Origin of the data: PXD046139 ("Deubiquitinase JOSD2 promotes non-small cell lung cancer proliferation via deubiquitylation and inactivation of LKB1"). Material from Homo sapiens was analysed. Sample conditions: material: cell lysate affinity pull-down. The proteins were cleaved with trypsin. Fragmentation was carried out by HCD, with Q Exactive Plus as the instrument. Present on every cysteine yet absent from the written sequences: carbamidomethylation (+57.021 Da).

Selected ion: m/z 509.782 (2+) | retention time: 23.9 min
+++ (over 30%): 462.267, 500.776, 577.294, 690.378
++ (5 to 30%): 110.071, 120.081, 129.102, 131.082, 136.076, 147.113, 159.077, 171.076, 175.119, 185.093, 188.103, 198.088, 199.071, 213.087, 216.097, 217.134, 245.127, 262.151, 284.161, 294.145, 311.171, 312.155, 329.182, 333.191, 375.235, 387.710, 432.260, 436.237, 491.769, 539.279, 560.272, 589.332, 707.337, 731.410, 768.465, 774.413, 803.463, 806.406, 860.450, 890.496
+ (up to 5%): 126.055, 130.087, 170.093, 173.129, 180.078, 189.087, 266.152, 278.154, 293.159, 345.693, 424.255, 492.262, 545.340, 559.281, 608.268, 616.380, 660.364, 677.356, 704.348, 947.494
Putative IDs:
#1 QSILN(+0.98)SLSR | 0.99
Molecular formula: C42H75N13O16; Organism: Homo sapiens; Measured neutral mass: 1017.549 Da; Order not shown by the fragments: none
Matched peaks:
- y1, 175.119
- a2, 188.103
- b2-18, 198.088
- b2-17, 199.071
- b2, 216.097
- y2-17, 245.127
- y2, 262.151
- b3-18, 311.171
- b3-17, 312.155
- b3, 329.182
- y6^2, 345.693
- y3, 375.235
- b4-18, 424.255
- y4, 462.267
- prec-18^2, 500.776
- b5-18, 539.279
- y5-18, 559.281
- y5-17, 560.272
- y5, 577.294
- y6, 690.378
- y7, 803.463
- y8, 890.496